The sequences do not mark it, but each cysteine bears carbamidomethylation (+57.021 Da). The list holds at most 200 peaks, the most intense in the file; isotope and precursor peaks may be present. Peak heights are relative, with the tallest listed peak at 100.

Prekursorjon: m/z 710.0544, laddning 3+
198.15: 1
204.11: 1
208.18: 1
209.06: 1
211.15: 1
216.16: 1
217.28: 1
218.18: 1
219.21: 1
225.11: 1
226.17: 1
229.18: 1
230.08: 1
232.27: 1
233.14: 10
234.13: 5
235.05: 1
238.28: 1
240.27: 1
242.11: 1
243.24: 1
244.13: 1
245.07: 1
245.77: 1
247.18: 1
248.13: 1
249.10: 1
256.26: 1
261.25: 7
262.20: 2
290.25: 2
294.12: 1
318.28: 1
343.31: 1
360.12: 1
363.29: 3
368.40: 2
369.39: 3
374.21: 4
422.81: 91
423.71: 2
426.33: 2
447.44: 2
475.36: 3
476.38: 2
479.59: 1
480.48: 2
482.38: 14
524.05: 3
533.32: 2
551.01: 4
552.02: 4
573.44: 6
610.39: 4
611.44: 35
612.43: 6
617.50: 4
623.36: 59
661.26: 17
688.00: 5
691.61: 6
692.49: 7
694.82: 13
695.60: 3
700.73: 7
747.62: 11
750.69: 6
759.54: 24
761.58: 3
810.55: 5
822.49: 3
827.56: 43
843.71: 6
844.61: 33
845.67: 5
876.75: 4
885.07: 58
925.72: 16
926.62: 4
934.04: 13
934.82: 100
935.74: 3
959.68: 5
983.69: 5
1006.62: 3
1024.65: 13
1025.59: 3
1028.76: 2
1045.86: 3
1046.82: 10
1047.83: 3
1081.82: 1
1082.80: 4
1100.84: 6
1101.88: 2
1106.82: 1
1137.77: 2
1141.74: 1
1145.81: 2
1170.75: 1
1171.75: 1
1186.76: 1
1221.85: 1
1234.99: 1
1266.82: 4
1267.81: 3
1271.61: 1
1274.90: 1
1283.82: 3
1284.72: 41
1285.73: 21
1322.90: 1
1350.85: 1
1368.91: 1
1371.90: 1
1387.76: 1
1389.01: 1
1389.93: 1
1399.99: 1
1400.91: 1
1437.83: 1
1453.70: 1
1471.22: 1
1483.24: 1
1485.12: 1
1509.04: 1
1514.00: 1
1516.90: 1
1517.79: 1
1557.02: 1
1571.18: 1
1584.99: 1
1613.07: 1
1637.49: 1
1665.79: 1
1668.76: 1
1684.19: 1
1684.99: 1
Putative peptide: FIVDK[Label:13C(6)15N(2)]ENEVSDPK[Label:13C(6)15N(2)]ELIAR[Label:13C(6)15N(4)]
Match confidence: 99%
Modified residues: a heavy SILAC label on K5, a heavy SILAC label on K13 and a heavy SILAC label on R18
Elemental formula: C75[13C]18H152N16[15N]8O31
Precursor mass error: -0.4 ppm
Intensity explained: 75%
Backbone bonds with an ion: 12 of 17
Protein: Cell division protein FtsA (ftsA, P63764)
Location: 131-148
Protein's organism: Staphylococcus aureus
Residues the ladder does not order: K5-E6, N7-E8, K13-E14, I16-R18
Peak labels: {"261.25": "b2", "369.39": "y3", "422.81": "y7(2+)", "475.36": "b4", "480.48": "y8(2+)", "482.38": "y4", "524.05": "y9(2+)", "573.44": "y10(2+)", "611.44": "y5 or b5", "623.36": "y16(3+)", "661.26": "y17(3+)", "691.61": "b12(2+)", "694.82": "y12(2+)", "747.62": "y6", "759.54": "y13(2+) or b13(2+)", "827.56": "y14(2+)", "844.61": "y7", "845.67": "y7 13C", "885.07": "y15(2+)", "925.72": "y16-H2O(2+)", "934.82": "y16(2+)", "959.68": "y8", "983.69": "b8", "1046.82": "y9", "1047.83": "y9 13C", "1284.72": "b11", "1285.73": "b11 13C"}

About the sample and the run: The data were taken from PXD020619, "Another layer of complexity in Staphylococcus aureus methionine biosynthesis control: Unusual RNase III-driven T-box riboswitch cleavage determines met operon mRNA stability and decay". The specimen is from Staphylococcus aureus subsp. aureus str. Newman. Conditions of this sample: strain: Newman; material: cells; medium: chemically defined medium without methionine; treatment: methionine addition after methionine deprivation; dose: 10 mM methionine. Digest: trypsin. Expect fragment mass errors of up to 0.5 m/z.